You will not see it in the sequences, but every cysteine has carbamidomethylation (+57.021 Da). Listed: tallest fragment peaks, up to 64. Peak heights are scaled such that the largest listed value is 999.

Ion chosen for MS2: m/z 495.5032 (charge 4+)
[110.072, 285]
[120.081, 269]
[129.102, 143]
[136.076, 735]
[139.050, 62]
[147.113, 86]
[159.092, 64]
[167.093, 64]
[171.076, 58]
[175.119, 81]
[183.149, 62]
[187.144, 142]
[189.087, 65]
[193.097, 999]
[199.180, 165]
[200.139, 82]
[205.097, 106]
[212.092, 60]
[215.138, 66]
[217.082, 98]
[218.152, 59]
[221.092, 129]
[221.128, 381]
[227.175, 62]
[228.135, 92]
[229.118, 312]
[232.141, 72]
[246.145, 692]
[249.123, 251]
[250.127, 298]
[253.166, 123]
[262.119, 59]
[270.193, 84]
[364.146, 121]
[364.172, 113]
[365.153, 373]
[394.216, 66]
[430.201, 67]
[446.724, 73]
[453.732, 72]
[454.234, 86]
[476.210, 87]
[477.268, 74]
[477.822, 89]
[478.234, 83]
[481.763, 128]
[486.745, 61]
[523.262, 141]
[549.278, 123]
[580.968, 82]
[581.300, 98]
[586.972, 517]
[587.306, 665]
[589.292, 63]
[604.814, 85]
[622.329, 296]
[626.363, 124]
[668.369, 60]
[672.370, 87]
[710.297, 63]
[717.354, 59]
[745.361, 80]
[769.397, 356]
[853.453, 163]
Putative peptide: GYLRPETAQGHFVNFSR
ID confidence: confident
Could also be: none
Calculated monoisotopic mass: 1977.9809 Da
Intensity explained: 44%
Taxon: Phaffia rhodozyma
Observed mass: 1977.984 Da
Peak assignments:
[110.072, 285] <Imm-H>
[120.081, 269] <Imm-F>
[129.102, 143] <?>
[136.076, 735] <Imm-Y>
[139.050, 62] <?>
[147.113, 86] <?>
[159.092, 64] <?>
[167.093, 64] <?>
[171.076, 58] <?>
[175.119, 81] <y1>
[183.149, 62] <?>
[187.144, 142] <?>
[189.087, 65] <?>
[193.097, 999] <a2>
[199.180, 165] <?>
[200.139, 82] <?>
[205.097, 106] <?>
[212.092, 60] <?>
[215.138, 66] <?>
[217.082, 98] <?>
[218.152, 59] <?>
[221.092, 129] <b2>
[221.128, 381] <?>
[227.175, 62] <?>
[228.135, 92] <?>
[229.118, 312] <?>
[232.141, 72] <?>
[246.145, 692] <?>
[249.123, 251] <?>
[250.127, 298] <?>
[253.166, 123] <?>
[262.119, 59] <?>
[270.193, 84] <?>
[364.146, 121] <?>
[364.172, 113] <?>
[365.153, 373] <?>
[394.216, 66] <?>
[430.201, 67] <?>
[446.724, 73] <?>
[453.732, 72] <y7++>
[454.234, 86] <?>
[476.210, 87] <?>
[477.268, 74] <?>
[477.822, 89] <?>
[478.234, 83] <?>
[481.763, 128] <?>
[486.745, 61] <?>
[523.262, 141] <y4>
[549.278, 123] <y14+++>
[580.968, 82] <?>
[581.300, 98] <?>
[586.972, 517] <y15+++>
[587.306, 665] <y15+++ isotope>
[589.292, 63] <?>
[604.814, 85] <?>
[622.329, 296] <y5>
[626.363, 124] <?>
[668.369, 60] <?>
[672.370, 87] <?>
[710.297, 63] <?>
[717.354, 59] <?>
[745.361, 80] <y13++>
[769.397, 356] <y6>
[853.453, 163] <?>

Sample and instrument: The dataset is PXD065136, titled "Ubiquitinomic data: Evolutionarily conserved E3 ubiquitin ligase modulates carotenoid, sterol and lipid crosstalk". The sample under study is from Phaffia rhodozyma. Experimental condition: strain: CBS 6938; genotype: wild type; material: cells; time: 12 h culture; extract: K-ε-GG ubiquitin remnant peptide enrichment. Proteolysis: trypsin. The instrument was Q Exactive HF-X, and the fragmentation method was HCD.